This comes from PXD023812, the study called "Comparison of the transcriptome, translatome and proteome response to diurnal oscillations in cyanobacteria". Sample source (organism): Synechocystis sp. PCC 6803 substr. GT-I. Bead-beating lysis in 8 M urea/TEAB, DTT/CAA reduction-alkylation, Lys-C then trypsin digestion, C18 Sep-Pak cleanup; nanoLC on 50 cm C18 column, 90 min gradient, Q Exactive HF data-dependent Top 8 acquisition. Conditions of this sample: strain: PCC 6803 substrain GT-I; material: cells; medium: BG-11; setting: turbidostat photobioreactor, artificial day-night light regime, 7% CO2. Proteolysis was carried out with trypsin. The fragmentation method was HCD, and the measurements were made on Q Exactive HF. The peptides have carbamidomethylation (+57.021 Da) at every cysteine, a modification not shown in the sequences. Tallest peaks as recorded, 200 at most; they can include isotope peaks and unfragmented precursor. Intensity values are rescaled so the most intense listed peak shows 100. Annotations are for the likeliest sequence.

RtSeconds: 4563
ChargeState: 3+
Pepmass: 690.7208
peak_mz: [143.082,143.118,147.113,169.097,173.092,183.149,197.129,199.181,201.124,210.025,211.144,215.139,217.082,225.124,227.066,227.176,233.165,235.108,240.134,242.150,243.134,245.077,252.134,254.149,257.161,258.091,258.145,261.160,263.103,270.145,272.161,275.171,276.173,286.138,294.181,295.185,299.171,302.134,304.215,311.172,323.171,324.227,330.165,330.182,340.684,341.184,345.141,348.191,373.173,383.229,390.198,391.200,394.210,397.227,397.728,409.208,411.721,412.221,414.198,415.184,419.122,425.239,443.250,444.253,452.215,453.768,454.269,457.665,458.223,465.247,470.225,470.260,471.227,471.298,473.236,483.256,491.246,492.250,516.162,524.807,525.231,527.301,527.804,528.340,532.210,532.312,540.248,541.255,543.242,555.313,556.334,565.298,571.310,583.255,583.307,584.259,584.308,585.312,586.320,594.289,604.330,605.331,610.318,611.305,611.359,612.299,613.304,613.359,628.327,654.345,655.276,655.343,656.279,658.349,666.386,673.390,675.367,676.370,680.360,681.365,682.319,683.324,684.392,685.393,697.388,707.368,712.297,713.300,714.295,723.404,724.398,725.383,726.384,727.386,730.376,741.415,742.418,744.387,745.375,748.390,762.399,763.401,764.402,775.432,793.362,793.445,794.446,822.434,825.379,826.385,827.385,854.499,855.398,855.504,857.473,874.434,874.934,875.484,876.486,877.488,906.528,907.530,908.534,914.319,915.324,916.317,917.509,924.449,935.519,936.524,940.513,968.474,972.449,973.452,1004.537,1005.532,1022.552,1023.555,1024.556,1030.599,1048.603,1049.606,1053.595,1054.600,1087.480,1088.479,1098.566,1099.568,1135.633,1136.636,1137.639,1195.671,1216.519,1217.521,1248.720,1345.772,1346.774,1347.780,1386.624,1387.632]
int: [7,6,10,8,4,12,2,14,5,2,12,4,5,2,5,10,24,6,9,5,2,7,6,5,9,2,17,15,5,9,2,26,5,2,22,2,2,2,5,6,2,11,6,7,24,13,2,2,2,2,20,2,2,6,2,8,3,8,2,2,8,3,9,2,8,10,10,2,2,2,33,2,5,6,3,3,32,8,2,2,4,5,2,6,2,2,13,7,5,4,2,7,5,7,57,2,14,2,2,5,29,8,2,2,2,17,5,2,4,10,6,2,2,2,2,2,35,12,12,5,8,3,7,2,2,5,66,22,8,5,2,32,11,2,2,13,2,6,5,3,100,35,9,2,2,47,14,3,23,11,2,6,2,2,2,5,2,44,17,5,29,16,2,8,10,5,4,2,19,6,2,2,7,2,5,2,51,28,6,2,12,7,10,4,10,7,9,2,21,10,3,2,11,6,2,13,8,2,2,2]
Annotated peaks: y1 +K = 147.113, y2 +Q = 275.171, y3 +D = 390.198, y4 +T = 491.246, y5 +L = 604.330, y6 +A = 675.367, y7 +S = 762.399, y8 +L = 875.484, y9 +F = 1022.552, y10 +I = 1135.633, y11 +I = 1248.720, y12 +P = 1345.772, y12²⁺ = 673.390, b2 +AA = 143.082, b3 +P = 240.134, b4 +A = 311.172, b5 +T = 412.221, b6 +A = 483.256, b7 +E = 612.299, b8 +I = 725.383, b9 +P = 822.434, b10 +I = 935.519, b11 +I = 1048.603, b12 +F = 1195.671, y2-H2O = 257.161, y2-NH3 = 258.145, y3-NH3 = 373.173, y4-H2O = 473.236, y5-H2O = 586.320, y7-H2O = 744.387, y7-NH3 = 745.375, y8-H2O = 857.473, y9-H2O = 1004.537, b5-H2O = 394.210, b6-H2O = 465.247, b7-H2O = 594.289, b8-H2O = 707.368, b10-H2O = 917.509, b11-H2O = 1030.599, a7 = 584.308, a8 = 697.388, a9 = 794.446, a10 = 907.530, int AP = 169.097, int AT = 173.092, int IP-CO = 183.149, int LT-H2O = 197.129, int LS = 201.124, int IP = 211.144, int LT = 215.139, int TD = 217.082, int EI-H2O = 225.124, int IF-CO = 233.165, int EI = 243.134, int PAT-H2O = 252.134, int LSA-H2O = 254.149, int IF = 261.160, int PAT = 270.145, int LSA = 272.161, int TAE = 302.134, int IPI = 324.227, int LTD = 330.165, int FLS-H2O = 330.182, int APAT = 341.184, int TDQ = 345.141, int FLS = 348.191, int LTDQ = 458.223, int PATAE = 470.225, int PIIF = 471.298, int PATAEI = 583.307, y2+i = 276.173, y3+i = 391.200, int PATAE+i = 471.227, y4+i = 492.250, a7+i = 585.312, y5+i = 605.331, b7+i = 613.304, y6+i = 676.370, b8+i = 726.384, b8+2i = 727.386, y7+i = 763.401, y7+2i = 764.402, y8+i = 876.486, y8+2i = 877.488, a10+i = 908.534, b10+i = 936.524, y9-H2O+i = 1005.532, y9+i = 1023.555, y9+2i = 1024.556, b11+i = 1049.606, y10+i = 1136.636, y10+2i = 1137.639, y12+i = 1346.774, y12+2i = 1347.780
Proposed sequence: AAPATAEIPIIFLSALTDQK, 99%
Formula: C95H156N22O29
Calculated mass: 2069.1409 Da
Precursor mass error: -0.1 ppm
Bond coverage: 18 of 19
Precursor neutral mass: 2069.141 Da
Residues whose order the peaks leave open: none
Looks chimeric with: ILTDIQGIEDFLGDMDFK, charge 3, m/z 690.67; its peaks: b2 = 227.176, y2 = 294.181, y3 = 409.208, b4 = 443.250, y4 = 540.248, b5 = 556.334, y5 = 655.276, b6 = 684.392, y6 = 712.297, b7 = 741.415, y7 = 825.379, b8 = 854.499, y8 = 972.449, y9 = 1087.480, b10 = 1098.566, y10 = 1216.519, y12 = 1386.624